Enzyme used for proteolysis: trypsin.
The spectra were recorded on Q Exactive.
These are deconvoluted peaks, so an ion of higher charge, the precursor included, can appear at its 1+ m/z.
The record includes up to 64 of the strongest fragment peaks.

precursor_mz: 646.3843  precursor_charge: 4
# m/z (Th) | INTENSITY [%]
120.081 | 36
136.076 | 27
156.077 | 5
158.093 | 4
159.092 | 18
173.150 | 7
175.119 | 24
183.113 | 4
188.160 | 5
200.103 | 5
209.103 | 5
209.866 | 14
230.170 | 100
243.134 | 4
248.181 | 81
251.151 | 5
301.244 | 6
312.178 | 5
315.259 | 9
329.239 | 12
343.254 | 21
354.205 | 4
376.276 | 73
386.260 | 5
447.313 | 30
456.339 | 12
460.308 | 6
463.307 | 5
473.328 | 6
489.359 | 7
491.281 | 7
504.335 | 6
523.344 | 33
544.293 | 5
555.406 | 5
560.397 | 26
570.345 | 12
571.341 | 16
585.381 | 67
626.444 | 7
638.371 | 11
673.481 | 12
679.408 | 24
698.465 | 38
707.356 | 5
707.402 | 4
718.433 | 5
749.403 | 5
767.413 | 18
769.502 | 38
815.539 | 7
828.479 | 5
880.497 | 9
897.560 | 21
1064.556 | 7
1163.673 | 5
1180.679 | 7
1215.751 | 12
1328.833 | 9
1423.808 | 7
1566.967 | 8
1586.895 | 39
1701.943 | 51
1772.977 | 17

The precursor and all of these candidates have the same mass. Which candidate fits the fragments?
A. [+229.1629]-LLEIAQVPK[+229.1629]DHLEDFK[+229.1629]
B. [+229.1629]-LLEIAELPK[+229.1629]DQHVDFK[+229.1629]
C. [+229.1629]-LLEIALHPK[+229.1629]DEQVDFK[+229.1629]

(A)
Looking at matched b and y ions, we get 12 for A, 8 for B and 8 for C.

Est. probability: 0.99
Labelled peaks:
376.28,y1
523.34,y2
638.37,y3
767.41,y4
880.50,y5
1586.90,y9
343.25,b1
456.34,b2
585.38,b3
698.47,b4
769.50,b5
897.56,b6
749.40,y4-H2O
315.26,a1
570.35,internal PK[+229.1629]D
707.40,internal PK[+229.1629]DH
120.08,imm. F
230.17,cleaved tag